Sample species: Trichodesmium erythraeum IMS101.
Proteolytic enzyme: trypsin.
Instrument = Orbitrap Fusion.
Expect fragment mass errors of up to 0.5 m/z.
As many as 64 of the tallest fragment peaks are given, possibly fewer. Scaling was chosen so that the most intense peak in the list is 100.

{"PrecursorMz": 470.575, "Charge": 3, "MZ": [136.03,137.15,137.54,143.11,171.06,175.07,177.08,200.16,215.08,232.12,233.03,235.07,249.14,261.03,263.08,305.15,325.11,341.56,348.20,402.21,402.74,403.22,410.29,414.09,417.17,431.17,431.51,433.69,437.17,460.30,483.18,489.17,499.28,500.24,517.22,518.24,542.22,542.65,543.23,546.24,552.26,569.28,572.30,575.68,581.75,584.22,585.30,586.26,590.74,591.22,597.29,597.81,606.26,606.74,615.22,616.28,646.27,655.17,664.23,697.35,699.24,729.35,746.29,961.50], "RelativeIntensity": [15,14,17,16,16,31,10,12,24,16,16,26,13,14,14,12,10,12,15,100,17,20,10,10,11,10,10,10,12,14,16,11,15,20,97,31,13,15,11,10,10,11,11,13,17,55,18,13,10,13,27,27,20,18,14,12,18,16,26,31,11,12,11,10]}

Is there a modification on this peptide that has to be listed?
Yes. Modification entry: oxidation on M3.

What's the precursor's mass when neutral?
Multiplying (m/z − 1.00728) by 3 gives a neutral mass of 1408.703 Da.

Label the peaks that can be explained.
175.07 y1, 232.12 y2, 402.21 y4, 517.22 y5, 664.23 y6, 746.29 b6, 215.08 y2-NH3, 615.22 b5-H2O, 500.24 b4-H2O or y5-NH3

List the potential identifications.
1. EKM[Oxidation]LDLFDGIGR	very strong, 99%